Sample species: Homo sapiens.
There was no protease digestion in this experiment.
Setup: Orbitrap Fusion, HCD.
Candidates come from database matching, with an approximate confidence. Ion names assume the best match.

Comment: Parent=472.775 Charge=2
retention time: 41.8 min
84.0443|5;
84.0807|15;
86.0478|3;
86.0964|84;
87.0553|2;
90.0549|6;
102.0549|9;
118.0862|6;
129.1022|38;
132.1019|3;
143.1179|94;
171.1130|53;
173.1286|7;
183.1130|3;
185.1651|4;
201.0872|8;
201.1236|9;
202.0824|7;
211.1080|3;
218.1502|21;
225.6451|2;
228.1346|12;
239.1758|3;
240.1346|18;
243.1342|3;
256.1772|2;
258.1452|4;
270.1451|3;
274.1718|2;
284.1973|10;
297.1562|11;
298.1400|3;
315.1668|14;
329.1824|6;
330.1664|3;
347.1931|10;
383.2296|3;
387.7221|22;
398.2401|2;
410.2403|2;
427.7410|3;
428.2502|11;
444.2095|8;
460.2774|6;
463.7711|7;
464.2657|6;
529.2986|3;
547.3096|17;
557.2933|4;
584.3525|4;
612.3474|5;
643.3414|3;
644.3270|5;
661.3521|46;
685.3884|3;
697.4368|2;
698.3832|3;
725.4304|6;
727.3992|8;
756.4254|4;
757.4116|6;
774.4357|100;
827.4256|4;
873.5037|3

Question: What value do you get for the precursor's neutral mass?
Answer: 943.535 Da, calculated as (m/z − 1.00728) × 2.

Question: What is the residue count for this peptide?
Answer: A total of 9 residues.

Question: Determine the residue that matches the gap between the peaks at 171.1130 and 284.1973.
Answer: The step is 113.0843; leucine or isoleucine (L/I) has residue mass 113.0841 and matches it.

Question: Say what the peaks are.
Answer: 90.0549: y1 | 218.1502: y2 | 347.1931: y3 | 460.2774: y4 | 547.3096: y5 | 661.3521: y6 | 774.4357: y7 | 387.7221: y7(2+) | 873.5037: y8 | 171.1130: b2 | 284.1973: b3 | 398.2401: b4 | 727.3992: b7 | 428.2502: b8(2+) | 201.1236: y2-NH3 | 329.1824: y3-H2O | 330.1664: y3-NH3 | 529.2986: y5-H2O | 643.3414: y6-H2O | 644.3270: y6-NH3 | 756.4254: y7-H2O | 757.4116: y7-NH3 | 143.1179: a2 | 463.7711: parent-H2O(2+) | 464.2657: parent-NH3(2+) | 202.0824: internal NS | 228.1346: internal IN | 240.1346: internal EK-H2O | 243.1342: internal LE | 258.1452: internal EK | 297.1562: internal INS-H2O | 315.1668: internal INS | 444.2095: internal NSLE | 84.0443: E-H2O immonium | 84.0807: K-NH3 immonium | 86.0964: L/I immonium | 87.0553: N immonium | 102.0549: E immonium

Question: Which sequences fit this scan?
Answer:
* AVINSLEKA, probability 0.99